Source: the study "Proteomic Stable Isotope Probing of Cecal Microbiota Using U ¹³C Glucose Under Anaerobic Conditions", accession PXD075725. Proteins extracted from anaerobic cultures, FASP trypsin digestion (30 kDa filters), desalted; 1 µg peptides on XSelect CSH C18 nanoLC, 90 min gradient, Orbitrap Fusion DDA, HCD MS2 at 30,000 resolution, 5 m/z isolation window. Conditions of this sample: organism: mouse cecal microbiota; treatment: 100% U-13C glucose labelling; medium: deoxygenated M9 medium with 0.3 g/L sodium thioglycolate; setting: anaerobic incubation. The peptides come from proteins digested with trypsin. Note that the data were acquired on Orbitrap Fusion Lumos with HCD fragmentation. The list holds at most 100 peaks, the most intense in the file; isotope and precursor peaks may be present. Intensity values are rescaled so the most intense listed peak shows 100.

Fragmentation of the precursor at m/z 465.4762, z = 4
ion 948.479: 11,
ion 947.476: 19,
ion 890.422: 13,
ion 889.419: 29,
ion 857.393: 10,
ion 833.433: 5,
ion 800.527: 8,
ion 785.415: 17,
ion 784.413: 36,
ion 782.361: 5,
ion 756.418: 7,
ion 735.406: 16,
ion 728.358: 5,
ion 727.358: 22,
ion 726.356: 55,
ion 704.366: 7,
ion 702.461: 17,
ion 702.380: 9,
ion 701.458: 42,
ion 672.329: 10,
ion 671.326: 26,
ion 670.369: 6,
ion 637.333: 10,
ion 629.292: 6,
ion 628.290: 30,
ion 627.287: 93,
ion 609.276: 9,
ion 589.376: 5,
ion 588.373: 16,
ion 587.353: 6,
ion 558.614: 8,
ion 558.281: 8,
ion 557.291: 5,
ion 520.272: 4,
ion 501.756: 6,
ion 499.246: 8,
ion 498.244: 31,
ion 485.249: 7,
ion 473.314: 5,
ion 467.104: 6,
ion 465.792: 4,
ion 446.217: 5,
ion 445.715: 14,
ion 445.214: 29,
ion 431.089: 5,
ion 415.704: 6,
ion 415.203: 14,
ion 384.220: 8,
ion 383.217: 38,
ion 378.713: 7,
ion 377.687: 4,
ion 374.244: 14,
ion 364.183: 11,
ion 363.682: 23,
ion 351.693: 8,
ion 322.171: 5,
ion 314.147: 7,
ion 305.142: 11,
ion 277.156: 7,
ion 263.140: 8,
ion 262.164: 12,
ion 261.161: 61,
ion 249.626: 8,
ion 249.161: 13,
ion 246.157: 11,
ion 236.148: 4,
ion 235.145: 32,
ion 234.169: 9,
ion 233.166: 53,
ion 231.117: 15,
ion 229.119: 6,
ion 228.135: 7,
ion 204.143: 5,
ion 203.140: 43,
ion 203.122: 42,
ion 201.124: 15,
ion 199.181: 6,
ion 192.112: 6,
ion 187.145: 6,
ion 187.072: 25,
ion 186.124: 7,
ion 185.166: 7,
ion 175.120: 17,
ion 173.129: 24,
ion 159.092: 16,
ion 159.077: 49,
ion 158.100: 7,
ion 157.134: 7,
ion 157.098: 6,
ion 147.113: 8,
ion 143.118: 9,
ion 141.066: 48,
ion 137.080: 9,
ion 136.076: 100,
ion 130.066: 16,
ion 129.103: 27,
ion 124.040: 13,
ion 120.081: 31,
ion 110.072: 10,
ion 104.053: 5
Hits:
- GENVRDWLYVEDHAR (prob. 99%)
Calculated monoisotopic mass: 1857.8758 Da
Precursor error: -0.1 ppm
Share of listed intensity explained: 45%
Cleavages seen: 9 of 14
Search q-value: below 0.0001
Measured neutral mass: 1857.876 Da
Residues whose order the peaks leave open: G1-E2, N3-W7
Fragment matches: 175.120 y1, 246.157 y2, 383.217 y3, 192.112 y3++, 498.244 y4, 249.626 y4++, 627.287 y5, 314.147 y5++, 726.356 y6, 363.682 y6++, 889.419 y7, 445.214 y7++, 501.756 y8++, 558.281 y13+++, 187.072 b2, 857.393 b7, 609.276 y5-H2O, 305.142 y5-H2O++, 159.077 a2, 415.203 int(DWL), 485.249 int(NVRD), 110.072 Imm-H, 136.076 Imm-Y, 159.092 Imm-W, 137.080 Imm-Y isotope, 364.183 y6++ isotope, 384.220 y3 isotope, 445.715 y7++ isotope, 446.217 y7++ 2nd isotope, 499.246 y4 isotope, 558.614 y13+++ isotope, 628.290 y5 isotope, 629.292 y5 2nd isotope, 727.358 y6 isotope, 728.358 y6 2nd isotope, 890.422 y7 isotope